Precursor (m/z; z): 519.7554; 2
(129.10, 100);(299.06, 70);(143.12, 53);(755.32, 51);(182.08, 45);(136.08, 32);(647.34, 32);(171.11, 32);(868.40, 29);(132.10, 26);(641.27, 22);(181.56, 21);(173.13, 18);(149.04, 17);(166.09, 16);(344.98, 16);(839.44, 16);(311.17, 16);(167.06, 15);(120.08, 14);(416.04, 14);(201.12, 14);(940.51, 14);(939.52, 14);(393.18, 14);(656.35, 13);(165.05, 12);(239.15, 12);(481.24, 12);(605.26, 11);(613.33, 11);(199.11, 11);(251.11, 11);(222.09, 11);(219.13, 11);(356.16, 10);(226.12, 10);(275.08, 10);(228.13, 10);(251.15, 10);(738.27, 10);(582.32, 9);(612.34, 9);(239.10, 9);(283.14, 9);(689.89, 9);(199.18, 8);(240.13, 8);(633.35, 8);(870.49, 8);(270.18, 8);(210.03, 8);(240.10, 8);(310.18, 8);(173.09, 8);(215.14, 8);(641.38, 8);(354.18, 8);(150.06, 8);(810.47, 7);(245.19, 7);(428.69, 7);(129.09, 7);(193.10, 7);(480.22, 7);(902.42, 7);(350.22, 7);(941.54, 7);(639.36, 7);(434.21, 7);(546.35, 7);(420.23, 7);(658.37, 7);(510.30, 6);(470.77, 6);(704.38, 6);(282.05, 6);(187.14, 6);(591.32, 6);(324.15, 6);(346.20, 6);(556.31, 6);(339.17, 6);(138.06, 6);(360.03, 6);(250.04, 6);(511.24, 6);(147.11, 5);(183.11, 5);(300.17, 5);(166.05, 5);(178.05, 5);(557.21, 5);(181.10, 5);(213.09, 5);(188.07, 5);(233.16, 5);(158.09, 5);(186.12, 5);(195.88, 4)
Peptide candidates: {"GLINC(+57.02)GNKY": 0.99}
Calculated mass: 1037.4964 Da; Matched intensity: 23%; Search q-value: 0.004; Protein match: Fascin (FSCN1, Q16658); Position in protein: 15-23; Neutral mass: 1037.496 Da; Stretches of unproven order: G1-L2, G6-N7
Matched peaks: imm Y at 136.08 | a2 at 143.12 | b2 at 171.11 | y1 at 182.08 | int(GNK) at 300.17 | y2 at 310.18 | y4 at 481.24 | precursor-NH3^2 at 511.24 | y5 at 641.27 | y6 at 755.32 | y7 at 868.40

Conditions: Derived from Homo sapiens. Protease used: chymotrypsin. Instrument: Orbitrap Eclipse (fragmentation by HCD).